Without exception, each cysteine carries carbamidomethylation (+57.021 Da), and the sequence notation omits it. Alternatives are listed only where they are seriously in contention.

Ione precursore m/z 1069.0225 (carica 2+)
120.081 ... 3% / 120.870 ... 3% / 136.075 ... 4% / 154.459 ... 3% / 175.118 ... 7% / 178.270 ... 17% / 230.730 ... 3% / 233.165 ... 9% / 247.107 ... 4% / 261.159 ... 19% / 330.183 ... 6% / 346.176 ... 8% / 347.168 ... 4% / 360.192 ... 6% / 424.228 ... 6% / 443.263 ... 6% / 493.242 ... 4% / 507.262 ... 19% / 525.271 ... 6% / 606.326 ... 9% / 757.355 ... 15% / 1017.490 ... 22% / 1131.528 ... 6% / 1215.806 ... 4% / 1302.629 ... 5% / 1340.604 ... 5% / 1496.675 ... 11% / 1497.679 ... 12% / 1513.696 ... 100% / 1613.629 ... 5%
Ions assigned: 120.081: immonium F | 136.075: immonium Y | 175.118: y1 | 233.165: a2 | 261.159: b2 | 347.168: y3 | 424.228: b3 | 507.262: b4-H2O | 525.271: b4 | 606.326: b5-H2O | 757.355: y15²⁺ | 1017.490: y10 | 1131.528: y11 | 1302.629: y13 | 1496.675: y15-NH3 | 1497.679: y15-NH3 iso1 | 1513.696: y15
First choice: FLYTVPNGNNPTGNSLTGDR 0.90
Calculated monoisotopic mass: 2136.0236 Da; Mass error: +3.2 ppm; Bond coverage: 9 of 19; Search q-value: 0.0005; Neutral mass: 2136.030 Da; Order not fixed by the main ion series: F1-L2, P6-N7, G8-N9, P11-T17, G18-D19

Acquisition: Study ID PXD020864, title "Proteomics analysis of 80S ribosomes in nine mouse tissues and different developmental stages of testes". The biological material was derived from Mus musculus. Conditions of this sample: material: liver; time: adult; extract: 80S ribosome (monosome) proteins. Digestion was done with trypsin. These are HCD spectra acquired on Orbitrap Fusion Lumos.